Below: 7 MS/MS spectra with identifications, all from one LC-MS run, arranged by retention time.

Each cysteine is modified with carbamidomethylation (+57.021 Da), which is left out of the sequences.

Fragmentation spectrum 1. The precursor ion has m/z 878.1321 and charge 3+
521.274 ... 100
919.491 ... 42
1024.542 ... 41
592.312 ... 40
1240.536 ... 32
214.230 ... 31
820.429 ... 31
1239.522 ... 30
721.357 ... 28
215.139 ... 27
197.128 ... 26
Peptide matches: {"ITSAGLKESHPHDVQIVVEAPNYK": "90%"}
Formula: C117H186N32O37; Explained intensity: 78%; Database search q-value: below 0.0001
Interpreted peaks:
ion	m/z
y4	521.274
y5	592.312
y6	721.357
y7	820.429
y8	919.491
b2	215.139
b10	1024.542
b2-18	197.128

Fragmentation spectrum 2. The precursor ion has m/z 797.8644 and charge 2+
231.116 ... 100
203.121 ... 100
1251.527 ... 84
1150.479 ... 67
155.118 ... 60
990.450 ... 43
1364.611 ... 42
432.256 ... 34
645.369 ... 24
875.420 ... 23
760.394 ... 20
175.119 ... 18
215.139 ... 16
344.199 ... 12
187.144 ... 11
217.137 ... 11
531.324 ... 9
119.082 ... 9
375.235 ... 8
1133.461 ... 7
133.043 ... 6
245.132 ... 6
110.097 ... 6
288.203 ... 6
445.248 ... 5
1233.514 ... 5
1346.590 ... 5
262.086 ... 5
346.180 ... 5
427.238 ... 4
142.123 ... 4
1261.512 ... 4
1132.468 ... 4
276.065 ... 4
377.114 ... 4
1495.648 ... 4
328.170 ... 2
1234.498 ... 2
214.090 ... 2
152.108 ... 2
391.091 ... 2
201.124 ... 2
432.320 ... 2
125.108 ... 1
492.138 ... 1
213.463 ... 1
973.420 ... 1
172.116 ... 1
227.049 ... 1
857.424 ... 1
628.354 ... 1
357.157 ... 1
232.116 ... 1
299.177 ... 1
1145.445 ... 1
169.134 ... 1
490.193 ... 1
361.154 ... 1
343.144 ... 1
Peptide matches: {"VMLTCDDDNVGSIR": "99%"}
Formula: C63H107N19O25S2; Explained intensity: 87%; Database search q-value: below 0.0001
Interpreted peaks:
ion	m/z
y1	175.119
y2	288.203
y3	375.235
y4	432.256
y5	531.324
y6	645.369
y7	760.394
y8	875.420
y9	990.450
y10	1150.479
y11	1251.527
y12	1364.611
y13	1495.648
b2	231.116
b3	344.199
b4	445.248
y9-17	973.420
y10-18	1132.468
y10-17	1133.461
y11-18	1233.514
y11-17	1234.498
y12-18	1346.590
b4-18	427.238
a2	203.121
internal-LT-28	187.144
internal-SI	201.124
internal-LT	215.139
internal-ML-28	217.137
internal-ML	245.132
internal-TC	262.086
internal-CD	276.065
internal-MLT-18	328.170
internal-MLT	346.180
internal-TCD	377.114
internal-CDD	391.091
internal-LTCD	490.193
internal-TCDD	492.138
imm(C(cam))	133.043

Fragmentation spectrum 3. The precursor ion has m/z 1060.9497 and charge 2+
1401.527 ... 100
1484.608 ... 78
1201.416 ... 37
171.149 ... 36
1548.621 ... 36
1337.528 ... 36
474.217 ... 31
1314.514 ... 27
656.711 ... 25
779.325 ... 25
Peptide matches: {"VVDSTAFSLCM(+15.99)DNNMNMR": "85%"}
Formula: C84H137N25O31S4; Explained intensity: 87%; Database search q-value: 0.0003
Interpreted peaks:
ion	m/z
y6	779.325
y9	1201.416
y10	1314.514
y11	1401.527
y12	1548.621
y11-64	1337.528
y12-64	1484.608
a2	171.149

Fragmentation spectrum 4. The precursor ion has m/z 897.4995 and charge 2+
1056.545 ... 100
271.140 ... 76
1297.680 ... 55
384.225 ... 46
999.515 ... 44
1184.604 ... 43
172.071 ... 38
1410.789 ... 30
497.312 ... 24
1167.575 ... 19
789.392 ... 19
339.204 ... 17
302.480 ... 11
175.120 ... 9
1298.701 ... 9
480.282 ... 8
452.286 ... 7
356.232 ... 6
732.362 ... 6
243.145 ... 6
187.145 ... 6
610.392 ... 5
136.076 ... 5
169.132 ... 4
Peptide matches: {"GNVIILQGPLGGSGEINR": "99%"}
Formula: C77H132N24O25; Explained intensity: 90%; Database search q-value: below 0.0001
Interpreted peaks:
ion	m/z
y1	175.120
y7	732.362
y8	789.392
y10	999.515
y11	1056.545
y12	1184.604
y13	1297.680
y14	1410.789
b2	172.071
b3	271.140
b4	384.225
b5	497.312
b6	610.392
y12-17	1167.575
b5-17	480.282
a3	243.145
a4	356.232

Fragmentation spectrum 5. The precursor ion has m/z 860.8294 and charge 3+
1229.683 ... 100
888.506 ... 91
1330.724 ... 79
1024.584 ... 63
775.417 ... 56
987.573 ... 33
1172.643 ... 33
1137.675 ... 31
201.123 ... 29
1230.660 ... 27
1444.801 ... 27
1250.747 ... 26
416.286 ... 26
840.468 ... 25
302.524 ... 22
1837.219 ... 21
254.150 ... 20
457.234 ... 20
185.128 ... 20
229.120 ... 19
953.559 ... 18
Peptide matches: {"RKAQLQDIAILTGGQVITEEVGLK": "90%"}
Formula: C113H198N32O36; Explained intensity: 83%; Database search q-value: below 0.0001
Interpreted peaks:
ion	m/z
y4	416.286
y7	775.417
y8	888.506
y9	987.573
y11	1172.643
y12	1229.683
y13	1330.724
b7	840.468
b8	953.559
b9	1024.584
b10	1137.675
b11	1250.747
internal-IA	185.128
internal-DI-28	201.123
internal-DI	229.120

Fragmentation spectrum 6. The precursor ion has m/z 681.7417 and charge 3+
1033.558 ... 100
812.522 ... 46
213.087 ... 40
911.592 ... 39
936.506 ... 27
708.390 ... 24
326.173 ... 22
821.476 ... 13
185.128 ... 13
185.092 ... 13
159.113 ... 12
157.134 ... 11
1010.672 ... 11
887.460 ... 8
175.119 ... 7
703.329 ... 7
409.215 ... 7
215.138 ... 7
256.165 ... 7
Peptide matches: {"IKTLSLGVVVPDITFELAK": "90%"}
Formula: C96H163N21O27; Explained intensity: 92%; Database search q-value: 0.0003
Interpreted peaks:
ion	m/z
y6	708.390
y7	821.476
y8	936.506
y9	1033.558
b8	812.522
b9	911.592
b10	1010.672
internal-LA-28	157.134
internal-PD-28	185.092
internal-LA	185.128
internal-PD	213.087
internal-TL	215.138
internal-GVV	256.165
internal-PDI	326.173
internal-PDITFE	703.329

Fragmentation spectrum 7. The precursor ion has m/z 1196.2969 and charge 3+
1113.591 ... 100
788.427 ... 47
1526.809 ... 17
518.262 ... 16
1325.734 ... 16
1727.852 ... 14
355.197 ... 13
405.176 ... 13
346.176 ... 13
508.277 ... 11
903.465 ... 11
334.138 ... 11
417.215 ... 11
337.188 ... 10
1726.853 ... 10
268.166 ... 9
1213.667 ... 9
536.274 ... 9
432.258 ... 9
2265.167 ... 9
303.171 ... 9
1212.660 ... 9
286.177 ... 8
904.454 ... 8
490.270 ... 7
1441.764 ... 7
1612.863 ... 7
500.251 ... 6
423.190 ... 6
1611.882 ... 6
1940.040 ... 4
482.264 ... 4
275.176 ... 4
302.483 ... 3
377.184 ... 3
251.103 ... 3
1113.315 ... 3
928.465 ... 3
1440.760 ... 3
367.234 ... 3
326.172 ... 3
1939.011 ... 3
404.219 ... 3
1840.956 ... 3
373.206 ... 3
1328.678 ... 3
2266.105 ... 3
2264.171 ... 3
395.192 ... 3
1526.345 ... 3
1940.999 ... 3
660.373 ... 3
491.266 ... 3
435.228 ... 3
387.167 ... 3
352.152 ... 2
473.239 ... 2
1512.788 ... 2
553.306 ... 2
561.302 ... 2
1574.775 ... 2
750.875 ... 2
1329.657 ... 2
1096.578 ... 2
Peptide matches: {"IATSYPGLVDAFLDERDIAVDLVPLDGAVESAVR": "90%"}
Formula: C160H256N40O53; Explained intensity: 63%; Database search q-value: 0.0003
Interpreted peaks:
ion	m/z
y4	432.258
y5	561.302
y6	660.373
y8	788.427
y9	903.465
y11	1113.591
y12	1212.660
y13	1325.734
y14	1440.760
b3	286.177
b4	373.206
b5	536.274
y11-17	1096.578
b3-18	268.166
b4-18	355.197
b5-18	518.262
b15-18	1574.775
a5	508.277
internal-SY	251.103
internal-PLD	326.172
internal-DAF	334.138
internal-TSY	352.152
internal-PGLV	367.234
internal-SYPG	405.176
internal-ATSY	423.190
internal-PGLVD	482.264
y12 iso1	1213.667

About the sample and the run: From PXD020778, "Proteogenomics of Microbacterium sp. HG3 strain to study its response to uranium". Sample from Microbacterium sp. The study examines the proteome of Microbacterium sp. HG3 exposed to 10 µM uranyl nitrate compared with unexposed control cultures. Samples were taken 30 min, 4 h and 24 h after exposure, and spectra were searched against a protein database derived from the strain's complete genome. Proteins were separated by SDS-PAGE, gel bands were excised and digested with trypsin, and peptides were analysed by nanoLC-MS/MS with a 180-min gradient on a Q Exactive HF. Conditions of this sample: strain: HG3. Protein cleavage by trypsin. Data were collected on Q Exactive HF.